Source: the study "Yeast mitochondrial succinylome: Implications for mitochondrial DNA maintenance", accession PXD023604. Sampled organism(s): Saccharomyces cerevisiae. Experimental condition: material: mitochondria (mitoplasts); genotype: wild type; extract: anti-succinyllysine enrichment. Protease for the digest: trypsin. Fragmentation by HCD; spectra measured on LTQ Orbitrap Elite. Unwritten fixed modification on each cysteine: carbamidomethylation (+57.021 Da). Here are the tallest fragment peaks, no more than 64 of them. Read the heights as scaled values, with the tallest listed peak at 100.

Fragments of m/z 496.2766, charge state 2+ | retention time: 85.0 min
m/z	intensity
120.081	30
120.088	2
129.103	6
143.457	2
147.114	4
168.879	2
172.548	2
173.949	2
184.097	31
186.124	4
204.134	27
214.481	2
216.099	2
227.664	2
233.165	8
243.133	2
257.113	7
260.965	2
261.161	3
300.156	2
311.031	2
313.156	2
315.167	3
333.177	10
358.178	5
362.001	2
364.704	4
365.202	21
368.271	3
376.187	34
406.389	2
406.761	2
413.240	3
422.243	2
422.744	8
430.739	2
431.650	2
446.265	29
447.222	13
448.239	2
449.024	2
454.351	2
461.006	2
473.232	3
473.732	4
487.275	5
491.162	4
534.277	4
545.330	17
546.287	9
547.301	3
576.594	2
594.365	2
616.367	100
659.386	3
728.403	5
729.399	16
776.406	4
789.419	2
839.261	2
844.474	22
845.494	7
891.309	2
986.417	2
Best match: FK(+100.02)AVLEGK
Estimated confidence: 0.90
Also possible: none found
Elemental formula: C46H74N10O14 | Error: +0.1 ppm | Bonds covered: 7 of 7 | Measured neutral mass: 990.539 Da
Identified fragments: 616.367: y6 | 376.187: b2 | 120.081: imm. F | 446.265: y4 | 204.134: y2 | 844.474: y7 | 545.330: y5 | 447.222: b3 | 333.177: y3 | 546.287: b4 | 422.744: y7++ | 129.103: y1-H2O | 358.178: b2-H2O | 487.275: parent-H2O++ | 147.114: y1 | 186.124: y2-H2O | 315.167: y3-H2O | 413.240: AVLE internal | 659.386: b5 | 243.133: LE internal | 300.156: K(+100.02)A internal